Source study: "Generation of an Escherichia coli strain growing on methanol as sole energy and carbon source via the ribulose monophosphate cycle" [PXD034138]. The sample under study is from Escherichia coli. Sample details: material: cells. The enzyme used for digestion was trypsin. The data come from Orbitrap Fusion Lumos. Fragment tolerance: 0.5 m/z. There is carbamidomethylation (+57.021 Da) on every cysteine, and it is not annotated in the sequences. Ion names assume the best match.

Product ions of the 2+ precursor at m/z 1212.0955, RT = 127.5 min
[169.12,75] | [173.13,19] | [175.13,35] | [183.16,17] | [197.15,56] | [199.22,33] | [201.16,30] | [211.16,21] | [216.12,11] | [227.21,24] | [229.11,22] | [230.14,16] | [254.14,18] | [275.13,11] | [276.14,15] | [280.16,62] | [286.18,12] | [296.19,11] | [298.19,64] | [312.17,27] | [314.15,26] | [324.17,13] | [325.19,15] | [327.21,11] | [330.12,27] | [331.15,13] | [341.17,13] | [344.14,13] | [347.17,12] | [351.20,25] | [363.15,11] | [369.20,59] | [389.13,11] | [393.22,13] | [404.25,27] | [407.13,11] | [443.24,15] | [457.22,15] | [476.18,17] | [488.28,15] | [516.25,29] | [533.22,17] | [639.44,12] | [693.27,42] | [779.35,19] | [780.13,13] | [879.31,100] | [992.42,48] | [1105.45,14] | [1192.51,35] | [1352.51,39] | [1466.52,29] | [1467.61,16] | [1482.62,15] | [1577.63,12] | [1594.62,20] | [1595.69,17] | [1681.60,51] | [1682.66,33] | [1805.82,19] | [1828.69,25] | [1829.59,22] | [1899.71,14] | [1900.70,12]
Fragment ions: 175.13 [y1] | 276.14 [y2] | 404.25 [y3] | 533.22 [y4] | 693.27 [y5] | 879.31 [y6] | 992.42 [y7] | 1105.45 [y8] | 1192.51 [y9] | 1352.51 [y10] | 1466.52 [y11] | 1594.62 [y12] | 1681.60 [y13] | 1828.69 [y14] | 1899.71 [y15] | 227.21 [b2] | 324.17 [b3] | 516.25 [y4-NH3] | 1577.63 [y12-NH3] | 199.22 [a2] | 296.19 [a3] | 1467.61 [y11 13C] | 1595.69 [y12 13C] | 1682.66 [y13 13C] | 1829.59 [y14 13C] | 1900.70 [y15 13C]
Top hit: IIPVTAFSQNCSLIWCEQTR
Posterior probability: 0.99
Also possible: nothing close
Modifications: only the fixed ones
Share of listed intensity explained: 46%
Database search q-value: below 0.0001
Source protein: Hydroxyacylglutathione hydrolase GloC (gloC, P75849)
Location: 5-24
Observed mass: 2422.176 Da
Residues whose order the peaks leave open: V4-T5